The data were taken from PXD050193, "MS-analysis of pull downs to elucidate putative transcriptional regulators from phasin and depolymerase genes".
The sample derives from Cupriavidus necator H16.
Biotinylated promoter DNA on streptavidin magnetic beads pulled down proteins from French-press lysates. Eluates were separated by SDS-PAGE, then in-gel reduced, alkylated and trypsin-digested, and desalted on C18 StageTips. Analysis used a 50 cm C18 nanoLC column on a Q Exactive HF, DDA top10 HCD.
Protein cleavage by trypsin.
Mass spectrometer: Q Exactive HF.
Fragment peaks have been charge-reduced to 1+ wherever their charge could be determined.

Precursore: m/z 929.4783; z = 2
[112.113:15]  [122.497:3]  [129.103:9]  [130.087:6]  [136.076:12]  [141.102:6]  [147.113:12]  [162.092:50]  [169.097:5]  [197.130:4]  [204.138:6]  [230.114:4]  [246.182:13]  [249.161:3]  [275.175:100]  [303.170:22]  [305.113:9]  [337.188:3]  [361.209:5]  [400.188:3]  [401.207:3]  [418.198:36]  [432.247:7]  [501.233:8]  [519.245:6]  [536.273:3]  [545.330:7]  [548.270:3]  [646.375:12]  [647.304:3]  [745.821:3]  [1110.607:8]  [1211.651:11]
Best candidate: (+26)-LYDTQTSTYITLADVK, probability 0.85
Intensity explained: 75%
Bond coverage: 11 of 15
Order taken from the database: L1-Y2, S7-I10
Explained peaks: 147.11: y1, 246.18: y2, 361.21: y3, 432.25: y4, 545.33: y5, 646.38: y6, 1110.61: y10, 1211.65: y11, 303.17: b2, 418.20: b3, 519.25: b4, 647.30: b5, 129.10: y1-H2O, 130.09: y1-NH3, 400.19: b3-H2O, 501.23: b4-H2O, 112.11: a1, 275.18: a2, 230.11: internal TQ, 401.21: internal TLAD, 136.08: immonium Y